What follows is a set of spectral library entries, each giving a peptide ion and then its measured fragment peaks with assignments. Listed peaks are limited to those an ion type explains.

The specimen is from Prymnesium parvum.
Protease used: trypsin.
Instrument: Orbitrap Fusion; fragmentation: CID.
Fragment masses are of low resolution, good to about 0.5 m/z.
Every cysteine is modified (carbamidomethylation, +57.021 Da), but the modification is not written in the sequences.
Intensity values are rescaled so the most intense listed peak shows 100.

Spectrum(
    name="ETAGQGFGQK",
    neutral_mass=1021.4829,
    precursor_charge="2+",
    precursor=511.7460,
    mzs=np.array([147.13, 213.08, 257.12, 275.19, 284.15, 332.21, 341.11, 361.23, 396.82, 469.24, 470.09, 479.27, 487.14, 502.75, 519.24, 526.22, 536.27, 537.26, 664.37, 673.31, 721.37, 722.42, 792.38, 858.36]),
    intensities=np.array([6, 7, 14, 7, 12, 41, 17, 7, 17, 51, 15, 12, 6, 100, 8, 14, 91, 27, 7, 11, 16, 8, 16, 9]),
    assignment=["y1", "b2-H2O", "y2-H2O", "y2", "b3-H2O", "y3", "b4-H2O", "y7++", "y8++", "b5-H2O", "b5-H2O isotope", "y4", "b5", "prec-H2O++", "y5-NH3", "b6-H2O", "y5", "y5 isotope", "y6", "b7-H2O", "y7", "y7 isotope", "y8", "b9-H2O"]
)
Probability correct: 99%

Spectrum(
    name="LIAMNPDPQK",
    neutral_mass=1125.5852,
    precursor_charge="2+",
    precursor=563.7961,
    mzs=np.array([199.20, 227.16, 298.16, 372.21, 411.28, 507.35, 543.33, 554.76, 584.37, 585.30, 698.38, 699.41, 755.41, 829.49, 830.44, 900.46, 901.40, 980.55]),
    intensities=np.array([30, 36, 47, 29, 25, 17, 28, 100, 46, 12, 33, 16, 18, 43, 15, 99, 45, 10]),
    assignment=["a2", "b2", "b3", "y3", "b4-H2O", "y9++", "b5", "prec-H2O++", "y5", "y5 isotope", "y6", "y6 isotope", "b7", "y7", "y7 isotope", "y8", "y8 isotope", "b9"]
)
Probability correct: 99%

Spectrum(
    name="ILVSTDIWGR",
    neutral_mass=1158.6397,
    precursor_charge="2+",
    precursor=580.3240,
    mzs=np.array([175.17, 199.15, 227.18, 232.13, 326.04, 418.17, 514.32, 531.27, 571.30, 629.34, 646.26, 742.48, 747.42, 834.38, 933.55]),
    intensities=np.array([8, 27, 40, 9, 7, 16, 7, 8, 66, 13, 15, 9, 15, 47, 100]),
    assignment=["y1", "a2", "b2", "y2", "b3", "y3", "b5", "y4", "prec-H2O++", "b6", "y5", "b7", "y6", "y7", "y8"]
)
Probability correct: 99%